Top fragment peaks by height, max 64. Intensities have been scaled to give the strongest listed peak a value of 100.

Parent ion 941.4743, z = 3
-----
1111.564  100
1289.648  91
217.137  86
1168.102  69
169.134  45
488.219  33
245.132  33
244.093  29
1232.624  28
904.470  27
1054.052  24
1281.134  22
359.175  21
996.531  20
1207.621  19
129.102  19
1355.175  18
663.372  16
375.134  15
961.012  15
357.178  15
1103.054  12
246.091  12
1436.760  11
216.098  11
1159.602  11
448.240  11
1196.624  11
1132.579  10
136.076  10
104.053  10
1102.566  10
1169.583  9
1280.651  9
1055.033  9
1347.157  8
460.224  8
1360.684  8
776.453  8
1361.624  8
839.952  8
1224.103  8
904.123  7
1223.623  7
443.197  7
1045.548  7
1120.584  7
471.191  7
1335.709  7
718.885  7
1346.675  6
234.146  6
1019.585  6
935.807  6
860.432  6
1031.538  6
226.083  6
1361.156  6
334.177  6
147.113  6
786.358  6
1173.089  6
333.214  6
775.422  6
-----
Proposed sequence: IMNEIDDAIEEITKSSEQISKDVSK
Reliability: almost certain
Lower-ranked matches: none
Monoisotopic mass: 2821.3903 Da
Explained intensity: 83%
Bond coverage: 21 of 24
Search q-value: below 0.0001
Source protein: Methyl-accepting chemotaxis protein (MCP) (MMP0929, Q6LYQ9)
Organism: Methanococcus maripaludis
What each peak is:
1111.564 → y(20)²⁺
1289.648 → y(23)²⁺
217.137 → a(2)
1168.102 → y(21)²⁺
488.219 → b(4)
245.132 → b(2)
244.093 → int NE
1232.624 → y(22)²⁺
904.470 → y(16)²⁺
1054.052 → y(19)²⁺
1281.134 → y(23)-NH3²⁺
359.175 → b(3)
996.531 → y(18)²⁺
1207.621 → y(11)
129.102 → y(1)-H2O
1355.175 → y(24)²⁺
663.372 → y(6)
375.134 → int MNE
961.012 → y(17)²⁺
357.178 → int NEI
1103.054 → y(20)-NH3²⁺
246.091 → int MN
1436.760 → y(13)
216.098 → int NE-CO
1159.602 → y(21)-NH3²⁺
448.240 → y(4)
104.053 → Imm-M
1102.566 → y(10)-H2O
1280.651 → y(23)-H2O²⁺
460.224 → a(4)
776.453 → y(7)
839.952 → y(15)²⁺
1224.103 → y(22)-NH3²⁺
1223.623 → y(22)-H2O²⁺
1120.584 → y(10)
471.191 → b(4)-NH3
1335.709 → y(12)
718.885 → y(13)²⁺
234.146 → y(2)
935.807 → p-NH3³⁺
226.083 → int NE-H2O
147.113 → y(1)
333.214 → y(3)
775.422 → y(14)²⁺

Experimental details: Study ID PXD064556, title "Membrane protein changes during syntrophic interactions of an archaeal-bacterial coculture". Organisms in this study: Nitratidesulfovibrio vulgaris str. Hildenborough and Methanococcus maripaludis S2. Recorded for this sample: treatment: monoculture; material: whole cells; medium: CCMA medium, anaerobic, 37 °C; time: stationary phase. The protein sample was treated with trypsin for digestion. These are HCD spectra acquired on Orbitrap Exploris 480.